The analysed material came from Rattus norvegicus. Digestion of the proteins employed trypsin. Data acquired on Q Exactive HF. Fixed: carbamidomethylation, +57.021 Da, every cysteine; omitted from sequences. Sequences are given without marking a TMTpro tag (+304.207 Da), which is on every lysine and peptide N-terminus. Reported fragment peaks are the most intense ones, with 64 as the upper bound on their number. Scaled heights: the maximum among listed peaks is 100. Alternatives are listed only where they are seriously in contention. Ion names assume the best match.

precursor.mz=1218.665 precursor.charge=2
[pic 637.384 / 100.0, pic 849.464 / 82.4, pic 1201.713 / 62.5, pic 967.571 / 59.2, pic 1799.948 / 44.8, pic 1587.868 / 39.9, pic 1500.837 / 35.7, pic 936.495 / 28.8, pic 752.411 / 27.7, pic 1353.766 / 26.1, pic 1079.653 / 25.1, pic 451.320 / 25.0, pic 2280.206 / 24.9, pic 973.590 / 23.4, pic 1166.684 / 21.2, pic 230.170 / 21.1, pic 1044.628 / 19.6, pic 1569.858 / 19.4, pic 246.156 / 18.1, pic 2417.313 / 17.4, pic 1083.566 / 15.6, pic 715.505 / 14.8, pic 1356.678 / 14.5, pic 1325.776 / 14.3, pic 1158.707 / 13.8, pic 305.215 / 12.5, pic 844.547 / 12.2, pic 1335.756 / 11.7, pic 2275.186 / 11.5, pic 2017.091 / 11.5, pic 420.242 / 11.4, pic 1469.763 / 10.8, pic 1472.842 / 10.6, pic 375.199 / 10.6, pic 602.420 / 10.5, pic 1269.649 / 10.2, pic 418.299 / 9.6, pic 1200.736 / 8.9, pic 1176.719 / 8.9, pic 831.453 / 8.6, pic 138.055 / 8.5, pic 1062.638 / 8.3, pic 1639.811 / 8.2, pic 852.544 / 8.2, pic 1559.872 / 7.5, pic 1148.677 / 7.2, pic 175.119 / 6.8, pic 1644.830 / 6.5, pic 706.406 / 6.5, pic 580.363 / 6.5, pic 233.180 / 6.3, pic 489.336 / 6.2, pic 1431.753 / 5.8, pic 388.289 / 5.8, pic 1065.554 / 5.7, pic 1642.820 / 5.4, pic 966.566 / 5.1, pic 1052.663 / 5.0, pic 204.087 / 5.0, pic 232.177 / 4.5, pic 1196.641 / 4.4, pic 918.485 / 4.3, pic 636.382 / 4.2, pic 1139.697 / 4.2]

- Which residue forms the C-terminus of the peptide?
  Lysine, symbol K.

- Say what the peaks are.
  451.320  y1
580.363  y2
637.384  y3
752.411  y4
849.464  y5
936.495  y6
1083.566  y7
1269.649  y8
1356.678  y9
1469.763  y10
2017.091  y12
420.242  b1
852.544  b2
967.571  b3
1353.766  b6
1500.837  b7
1587.868  b8
1799.948  b10
831.453  y5-H2O
918.485  y6-H2O
1065.554  y7-H2O
1062.638  b4-H2O
1335.756  b6-H2O
1569.858  b8-H2O
1325.776  a6
1472.842  a7
1559.872  a8
305.215  tag ion

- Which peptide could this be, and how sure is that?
  DKDISWFSPN(+0.98)GEK, 0.99

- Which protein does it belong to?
  Neural cell adhesion molecule 1 (Ncam1, P13596), residues 49 to 61.

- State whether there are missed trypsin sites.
  Cleavage was missed after K2, for a total of 1.